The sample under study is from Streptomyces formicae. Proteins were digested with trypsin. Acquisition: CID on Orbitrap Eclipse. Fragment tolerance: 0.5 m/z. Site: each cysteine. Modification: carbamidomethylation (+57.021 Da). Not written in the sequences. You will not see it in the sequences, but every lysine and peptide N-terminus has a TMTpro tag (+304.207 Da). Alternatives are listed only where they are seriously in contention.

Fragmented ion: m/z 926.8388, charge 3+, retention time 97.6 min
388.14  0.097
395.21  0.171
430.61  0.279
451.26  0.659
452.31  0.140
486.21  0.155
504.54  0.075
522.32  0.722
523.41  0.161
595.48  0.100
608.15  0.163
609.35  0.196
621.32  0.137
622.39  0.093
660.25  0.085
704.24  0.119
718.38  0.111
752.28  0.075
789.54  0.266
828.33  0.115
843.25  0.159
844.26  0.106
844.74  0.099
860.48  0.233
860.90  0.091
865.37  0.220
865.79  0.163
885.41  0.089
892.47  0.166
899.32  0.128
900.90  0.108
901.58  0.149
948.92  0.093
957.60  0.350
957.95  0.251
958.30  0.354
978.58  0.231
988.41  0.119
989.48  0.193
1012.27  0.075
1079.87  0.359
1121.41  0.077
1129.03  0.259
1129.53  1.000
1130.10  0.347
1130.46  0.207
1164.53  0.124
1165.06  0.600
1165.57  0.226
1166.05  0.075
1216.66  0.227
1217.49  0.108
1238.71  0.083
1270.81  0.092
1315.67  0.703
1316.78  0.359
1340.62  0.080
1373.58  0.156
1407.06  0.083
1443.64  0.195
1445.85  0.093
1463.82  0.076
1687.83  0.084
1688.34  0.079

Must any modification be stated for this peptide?
Modifications to report: none.

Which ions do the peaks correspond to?
451.26 is y(1), 522.32 is y(2), 621.32 is y(3), 865.37 is y(5), 978.58 is y(6), 1463.82 is y(11), 718.38 is b(5), 789.54 is b(6), 395.21 is b(6)^2, 860.48 is b(7), 988.41 is b(9), 1216.66 is b(11), 1315.67 is b(12), 1443.64 is b(14), 1687.83 is b(16), 844.74 is b(16)^2, 900.90 is b(17)^2, 957.60 is b(18)^2, 1079.87 is b(20)^2, 1129.53 is b(21)^2, 1165.06 is b(22)^2, 452.31 is y(1) M+1, 523.41 is y(2) M+1, 1217.49 is b(11) M+1, 1316.78 is b(12) M+1

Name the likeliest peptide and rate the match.
AAAAEAAGADIVGADELIDEVAK [99%]

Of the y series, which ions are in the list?
y1, y2, y3, y5, y6 and y11.